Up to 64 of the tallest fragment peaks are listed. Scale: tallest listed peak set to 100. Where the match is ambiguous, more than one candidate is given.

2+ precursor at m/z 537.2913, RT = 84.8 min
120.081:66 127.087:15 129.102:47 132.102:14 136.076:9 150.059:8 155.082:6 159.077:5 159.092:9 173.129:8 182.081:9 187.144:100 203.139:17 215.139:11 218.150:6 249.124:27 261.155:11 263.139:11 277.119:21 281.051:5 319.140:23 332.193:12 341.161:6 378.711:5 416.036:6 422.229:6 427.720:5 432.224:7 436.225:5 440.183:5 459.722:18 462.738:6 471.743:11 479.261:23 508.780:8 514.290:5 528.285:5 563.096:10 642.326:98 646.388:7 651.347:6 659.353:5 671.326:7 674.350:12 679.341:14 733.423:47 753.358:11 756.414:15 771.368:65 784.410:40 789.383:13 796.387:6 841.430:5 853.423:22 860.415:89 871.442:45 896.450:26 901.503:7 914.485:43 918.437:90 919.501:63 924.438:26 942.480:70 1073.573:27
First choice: GPWSRSLSAL, probability 0.99
Modifications: none | Molecular formula: C48H76N14O14 | Calculated monoisotopic mass: 1072.5665 Da | Share of listed intensity explained: 33% | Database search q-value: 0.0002 | Protein: Cadherin-1 (CDH1, P12830) | Position in protein: 2-11 | Taxon: Homo sapiens
Assigned peaks: y(1) at 132.102 | y(2) at 203.139 | y(6) at 646.388 | y(7) at 733.423 | y(8) at 919.501 | y(9)(2+) at 508.780 | b(2) at 155.082 | b(3) at 341.161 | b(6) at 671.326 | b(7) at 784.410 | b(8) at 871.442 | b(8)(2+) at 436.225 | b(9) at 942.480 | b(9)(2+) at 471.743 | b(9)-H2O(2+) at 462.738 | a(2) at 127.087 | a(7) at 756.414 | a(9) at 914.485 | p-H2O(2+) at 528.285 | p at 1073.573 | imm. W at 159.092
Probably mixed in: GVFEYFNAK [z=2] - y(2) at 218.150 | y(3) at 332.193 | y(4) at 479.261 | y(5) at 642.326 | y(6) at 771.368 | y(7) at 918.437

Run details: The sample was taken from Homo sapiens. No enzymatic digestion preceded the measurement of these peptides. Instrument of acquisition: Orbitrap Ascend.